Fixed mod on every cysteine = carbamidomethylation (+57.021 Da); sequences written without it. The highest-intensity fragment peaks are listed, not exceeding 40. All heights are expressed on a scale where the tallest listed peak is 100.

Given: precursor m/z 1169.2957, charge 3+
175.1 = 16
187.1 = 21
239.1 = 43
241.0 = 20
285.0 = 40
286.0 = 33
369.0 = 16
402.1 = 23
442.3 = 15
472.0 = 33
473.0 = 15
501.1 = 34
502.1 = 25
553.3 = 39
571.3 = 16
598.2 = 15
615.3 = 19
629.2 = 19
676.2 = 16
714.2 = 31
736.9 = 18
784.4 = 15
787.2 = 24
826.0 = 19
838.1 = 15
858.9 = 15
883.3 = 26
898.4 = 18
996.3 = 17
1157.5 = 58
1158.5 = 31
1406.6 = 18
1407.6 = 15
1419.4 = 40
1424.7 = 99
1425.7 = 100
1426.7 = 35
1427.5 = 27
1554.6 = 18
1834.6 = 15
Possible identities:
#1 ADVAN(deam)VVGFIDDQQFGEFKPAVGTTALVNVVKR	0.75
#2 ADVANVVGFIDDQQFGEFKPAVGTTALVNVVKR at M+1	0.05
Precursor neutral mass: 3504.865 Da
Peaks accounted for (first sequence): 175.1 y1 | 187.1 b2 | 285.0 y2-18 | 402.1 y3 | 472.0 b5 | 501.1 y4 | 571.3 b6 | 598.2 y5-17 | 615.3 y5 | 629.2 y18^3 or y12^2 | 714.2 y6 | 898.4 y8 | 1157.5 y11 | 1158.5 y11 13C | 1406.6 y14-18 | 1407.6 y14-18 13C | 1424.7 y14 | 1425.7 y14 13C

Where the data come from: The study covers Vibrio cholerae O1 biovar El Tor str. N16961 and Vibrio phage ICP1_2006_E. Recorded for this sample: strain: ICP1_2006_Dha_E deltaCRISPR deltacas2-3; material: purified ICP1 virions; genotype: PLE-negative host; treatment: infection with ICP1_2006_Dha_E deltaCRISPR deltacas2-3 at MOI 2.5. The proteins underwent trypsin digestion. Note that the data were acquired on Orbitrap Fusion Lumos with HCD fragmentation. MS2 resolution: low (0.5 m/z tolerance).